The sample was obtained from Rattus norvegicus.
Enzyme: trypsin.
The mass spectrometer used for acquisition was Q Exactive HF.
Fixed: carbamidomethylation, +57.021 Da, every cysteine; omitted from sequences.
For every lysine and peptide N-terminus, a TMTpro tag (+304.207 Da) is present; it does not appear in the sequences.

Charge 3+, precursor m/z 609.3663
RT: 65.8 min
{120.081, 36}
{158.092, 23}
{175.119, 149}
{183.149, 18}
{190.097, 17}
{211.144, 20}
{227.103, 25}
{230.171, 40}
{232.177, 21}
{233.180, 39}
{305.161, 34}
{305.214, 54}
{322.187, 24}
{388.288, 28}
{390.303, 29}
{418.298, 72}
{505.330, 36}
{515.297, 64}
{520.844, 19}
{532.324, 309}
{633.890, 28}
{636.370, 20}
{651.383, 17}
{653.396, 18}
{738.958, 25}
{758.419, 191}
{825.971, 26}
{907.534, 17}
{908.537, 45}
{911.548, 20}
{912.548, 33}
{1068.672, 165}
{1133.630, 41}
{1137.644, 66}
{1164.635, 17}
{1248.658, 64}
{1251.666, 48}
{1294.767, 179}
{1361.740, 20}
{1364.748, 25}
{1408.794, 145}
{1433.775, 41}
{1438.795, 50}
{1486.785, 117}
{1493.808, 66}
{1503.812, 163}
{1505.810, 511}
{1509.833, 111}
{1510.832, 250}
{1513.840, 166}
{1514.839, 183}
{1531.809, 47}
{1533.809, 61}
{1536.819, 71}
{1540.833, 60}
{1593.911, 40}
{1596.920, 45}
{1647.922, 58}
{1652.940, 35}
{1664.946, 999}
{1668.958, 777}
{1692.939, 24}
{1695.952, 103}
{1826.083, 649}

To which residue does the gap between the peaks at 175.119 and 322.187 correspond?
Gap of 147.068 observed, consistent with residue mass 147.068 for phenylalanine (F).

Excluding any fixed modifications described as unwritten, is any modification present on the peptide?
No, nothing to report.

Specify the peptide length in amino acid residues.
Residue count: 10.

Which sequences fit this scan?
LSMKPEPLFR (0.99)

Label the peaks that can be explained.
imm. F at 120.081; y1-NH3 at 158.092; y1 at 175.119; y2-NH3 at 305.161; intact tag at 305.214; y2 at 322.187; a1 at 390.303; b1 at 418.298; b2 at 505.330; y4-NH3 at 515.297; y4 at 532.324; b3 at 636.370; int. SMK at 651.383; y6 at 758.419; b4 at 1068.672; b6 at 1294.767; y9 at 1408.794; prec at 1826.083

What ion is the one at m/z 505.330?
m/z 505.330 is labelled b2, which refers to the first 2 residues (LS), charge 1+.

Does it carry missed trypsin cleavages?
None.